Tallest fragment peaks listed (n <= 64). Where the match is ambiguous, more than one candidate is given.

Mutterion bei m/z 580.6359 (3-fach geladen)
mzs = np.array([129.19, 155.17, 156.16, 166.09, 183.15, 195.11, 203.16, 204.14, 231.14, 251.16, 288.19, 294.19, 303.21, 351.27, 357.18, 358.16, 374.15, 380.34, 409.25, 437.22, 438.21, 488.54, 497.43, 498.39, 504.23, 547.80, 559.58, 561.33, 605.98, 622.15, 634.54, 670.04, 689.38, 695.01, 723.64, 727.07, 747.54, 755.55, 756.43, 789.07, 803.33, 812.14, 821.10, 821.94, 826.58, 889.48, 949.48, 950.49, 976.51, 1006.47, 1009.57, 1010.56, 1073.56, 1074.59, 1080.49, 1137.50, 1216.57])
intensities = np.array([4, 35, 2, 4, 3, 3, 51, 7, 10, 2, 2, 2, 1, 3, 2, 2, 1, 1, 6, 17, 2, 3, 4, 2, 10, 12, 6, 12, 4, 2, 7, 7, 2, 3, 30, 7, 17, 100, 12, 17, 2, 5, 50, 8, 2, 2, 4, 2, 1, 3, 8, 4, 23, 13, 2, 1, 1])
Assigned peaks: 294.19 [y2 +M[Oxidation]K]; 504.23 [y4 +PI]; 689.38 [y5 +K[Carbamidomethyl]]; 889.48 [y7 +SL]; 976.51 [y8 +S]; 1073.56 [y9 +P]; 605.98 [y10++ +H]; 634.54 [y11++ +G]; 670.04 [y12++ +A]; 727.07 [y13++ +N]; 755.55 [y14++ +G]; 821.10 [y15++ +M]; 547.80 [y15+++]; 231.14 [b2 +VM]; 288.19 [b3 +G]; 723.64 [b14++]; 203.16 [a2]; 1074.59 [y9 isotope]
Interpretation: VMGNAGHPSSLK[Carbamidomethyl]PIM[Oxidation]K
Probability correct: 60%
Not ruled out: VMGNAGHPSSLKPIM[Oxidation]K[Carbamidomethyl] [10%]; anything else [30%]
Localization is not certain.

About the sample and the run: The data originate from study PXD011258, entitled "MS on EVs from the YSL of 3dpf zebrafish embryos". Sample species: Danio rerio. Recorded for this sample: material: extracellular vesicles. Protease used: trypsin. For these measurements the instrument was LTQ Orbitrap and fragmentation was done by HCD. Fragment m/z values are accurate only to about 0.5.